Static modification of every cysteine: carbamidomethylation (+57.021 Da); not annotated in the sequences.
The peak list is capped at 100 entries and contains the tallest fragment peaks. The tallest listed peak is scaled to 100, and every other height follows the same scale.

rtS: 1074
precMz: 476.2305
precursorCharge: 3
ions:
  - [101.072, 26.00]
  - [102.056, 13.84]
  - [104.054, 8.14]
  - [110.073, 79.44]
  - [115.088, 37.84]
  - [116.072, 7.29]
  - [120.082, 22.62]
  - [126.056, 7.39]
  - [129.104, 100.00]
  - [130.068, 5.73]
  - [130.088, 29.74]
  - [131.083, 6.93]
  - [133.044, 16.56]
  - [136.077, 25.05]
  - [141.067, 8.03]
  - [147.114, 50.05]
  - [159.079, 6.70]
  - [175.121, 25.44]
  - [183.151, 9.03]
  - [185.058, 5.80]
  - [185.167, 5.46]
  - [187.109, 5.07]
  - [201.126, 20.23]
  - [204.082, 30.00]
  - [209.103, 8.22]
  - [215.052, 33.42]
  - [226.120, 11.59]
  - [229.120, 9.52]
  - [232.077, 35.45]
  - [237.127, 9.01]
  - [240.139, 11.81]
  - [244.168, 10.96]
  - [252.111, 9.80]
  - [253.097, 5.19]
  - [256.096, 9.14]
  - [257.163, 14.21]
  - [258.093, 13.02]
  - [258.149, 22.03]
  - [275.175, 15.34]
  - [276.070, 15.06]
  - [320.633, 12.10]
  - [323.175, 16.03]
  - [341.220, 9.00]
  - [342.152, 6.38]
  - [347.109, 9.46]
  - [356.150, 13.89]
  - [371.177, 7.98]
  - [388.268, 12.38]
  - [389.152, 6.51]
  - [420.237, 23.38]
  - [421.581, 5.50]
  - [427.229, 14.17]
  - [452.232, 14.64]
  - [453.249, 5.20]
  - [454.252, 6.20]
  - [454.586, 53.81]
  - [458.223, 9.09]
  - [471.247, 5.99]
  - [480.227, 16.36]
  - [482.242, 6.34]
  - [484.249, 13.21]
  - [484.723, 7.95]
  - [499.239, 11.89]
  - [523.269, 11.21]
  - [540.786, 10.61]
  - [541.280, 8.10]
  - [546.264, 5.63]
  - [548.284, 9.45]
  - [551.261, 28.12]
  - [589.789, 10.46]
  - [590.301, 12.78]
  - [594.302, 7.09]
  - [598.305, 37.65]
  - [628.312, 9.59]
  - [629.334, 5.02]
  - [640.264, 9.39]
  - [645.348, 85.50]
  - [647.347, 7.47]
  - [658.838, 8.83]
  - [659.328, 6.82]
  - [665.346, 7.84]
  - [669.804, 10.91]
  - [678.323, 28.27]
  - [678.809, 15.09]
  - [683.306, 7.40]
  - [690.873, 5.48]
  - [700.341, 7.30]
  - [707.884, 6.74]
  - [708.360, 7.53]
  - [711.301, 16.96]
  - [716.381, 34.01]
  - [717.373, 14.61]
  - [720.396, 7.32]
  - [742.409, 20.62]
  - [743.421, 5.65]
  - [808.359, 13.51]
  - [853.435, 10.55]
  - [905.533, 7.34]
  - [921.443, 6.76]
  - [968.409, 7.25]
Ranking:
* ACDLNHAPCIQK (confidence 99%)
Modifications: only the fixed ones
Elemental formula: C58H95N19O19S2
Theoretical neutral mass: 1425.6493 Da
Precursor mass error: +14.3 ppm
Share of listed intensity explained: 50%
Backbone bonds with an ion: 10 of 11
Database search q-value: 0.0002
Protein match: Endoplasmic reticulum aminopeptidase 2 (ERAP2, Q6P179)
Cleavage: one end was not made by the enzyme
Fragment matches: {"y1-H2O": 129.10, "y5": 645.35, "H immonium": 110.07, "y1": 147.11, "y10 2+": 598.31, "b2": 232.08, "y6": 716.38, "a2": 204.08, "y1-NH3": 130.09, "y11 2+": 678.32, "Q immonium": 101.07, "y2-NH3": 258.15, "b6": 711.30, "C(cam) immonium": 133.04, "int(DLNH)": 480.23, "y5 2+": 323.18, "y2": 275.18, "y2-H2O": 257.16, "y7 2+": 427.23, "b6 2+": 356.15, "y8 2+": 484.25, "int(PCIQ)": 499.24, "y11-NH3 2+": 669.80, "y9 2+": 540.79, "y7": 853.44, "y10-NH3 2+": 589.79, "y5-NH3": 628.31, "b3": 347.11, "y4": 548.28, "int(PCI)": 371.18, "int(CDL)": 389.15}

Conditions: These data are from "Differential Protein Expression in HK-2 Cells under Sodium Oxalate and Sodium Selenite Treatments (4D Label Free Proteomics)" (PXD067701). In terms of species, the sample is from Homo sapiens. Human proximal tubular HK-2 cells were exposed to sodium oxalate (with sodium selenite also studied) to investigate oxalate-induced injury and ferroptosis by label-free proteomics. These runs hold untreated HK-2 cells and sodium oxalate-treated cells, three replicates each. The sample: strain: HK-2; material: cells; treatment: sodium oxalate. Proteolytic enzyme: trypsin. Spectra were acquired by HCD fragmentation; the instrument was Q Exactive.